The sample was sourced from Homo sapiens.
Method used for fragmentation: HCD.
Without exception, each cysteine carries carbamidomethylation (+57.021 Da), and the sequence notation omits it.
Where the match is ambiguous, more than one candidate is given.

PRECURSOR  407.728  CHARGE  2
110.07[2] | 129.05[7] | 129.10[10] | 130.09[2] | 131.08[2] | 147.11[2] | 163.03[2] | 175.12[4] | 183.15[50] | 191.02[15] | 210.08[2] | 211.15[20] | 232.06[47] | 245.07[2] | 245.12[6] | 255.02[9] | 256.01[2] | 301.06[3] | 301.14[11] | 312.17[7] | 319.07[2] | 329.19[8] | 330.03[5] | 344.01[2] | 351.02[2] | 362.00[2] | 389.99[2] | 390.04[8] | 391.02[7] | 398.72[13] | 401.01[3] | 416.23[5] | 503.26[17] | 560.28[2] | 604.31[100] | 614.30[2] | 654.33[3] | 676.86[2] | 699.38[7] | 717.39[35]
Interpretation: PLTSSPGR
P(correct): 0.99
Modified residues: none
Elemental formula: C34H59N11O12
Fragment assignments: 604.31 -> y6; 183.15 -> a2; 717.39 -> y7; 211.15 -> b2; 503.26 -> y5; 398.72 -> precursor-H2O^2; 699.38 -> y7-H2O; 312.17 -> y3-NH3; 416.23 -> y4; 175.12 -> y1